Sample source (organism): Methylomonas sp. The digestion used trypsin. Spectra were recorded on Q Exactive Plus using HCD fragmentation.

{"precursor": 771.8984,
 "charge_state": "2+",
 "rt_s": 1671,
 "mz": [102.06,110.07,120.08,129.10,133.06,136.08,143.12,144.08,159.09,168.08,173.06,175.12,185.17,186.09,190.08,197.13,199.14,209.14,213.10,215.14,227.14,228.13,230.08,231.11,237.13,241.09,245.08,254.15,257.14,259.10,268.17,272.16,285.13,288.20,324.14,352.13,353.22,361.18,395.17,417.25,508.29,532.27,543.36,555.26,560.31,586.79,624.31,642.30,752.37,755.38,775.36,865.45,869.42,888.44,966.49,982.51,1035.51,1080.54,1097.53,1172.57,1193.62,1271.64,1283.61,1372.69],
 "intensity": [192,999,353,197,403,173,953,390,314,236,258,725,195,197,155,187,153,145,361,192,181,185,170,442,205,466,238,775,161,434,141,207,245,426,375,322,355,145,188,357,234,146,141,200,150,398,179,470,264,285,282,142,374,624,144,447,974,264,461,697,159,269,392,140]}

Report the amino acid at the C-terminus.
Arginine, symbol R.

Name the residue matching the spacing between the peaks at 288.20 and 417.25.
The residue mass of glutamate (E) is 129.04, which matches the gap of 129.05.

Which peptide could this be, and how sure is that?
[+57.0215]-LTVHFINEDEIR, probable

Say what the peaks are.
| m/z | ion |
|---|---|
| 110.07 | imm(H) |
| 1035.51 | y(8) |
| 143.12 | a(1) |
| 254.15 | b(2)-H2O |
| 175.12 | y(1) |
| 1172.57 | y(9) |
| 888.44 | y(7) |
| 288.20 | y(2) |
| 586.79 | y(9) 2+ |
| 417.25 | y(3) |
| 353.22 | b(3)-H2O |
| 120.08 | imm(F) |
| 775.36 | y(6) |
| 1271.64 | y(10) |
| 285.13 | internal-HF |
| 245.08 | internal-ED |
| 508.29 | b(4) |
| 272.16 | b(2) |
| 237.13 | internal-VH |
| 555.26 | b(9)-NH3 2+ |
| 102.06 | imm(E) |
| 228.13 | internal-IN |
| 257.14 | internal-HF-CO |
| 532.27 | y(4) |
| 209.14 | internal-VH-CO |
| 865.45 | b(7)-NH3 |
| 1372.69 | y(11) |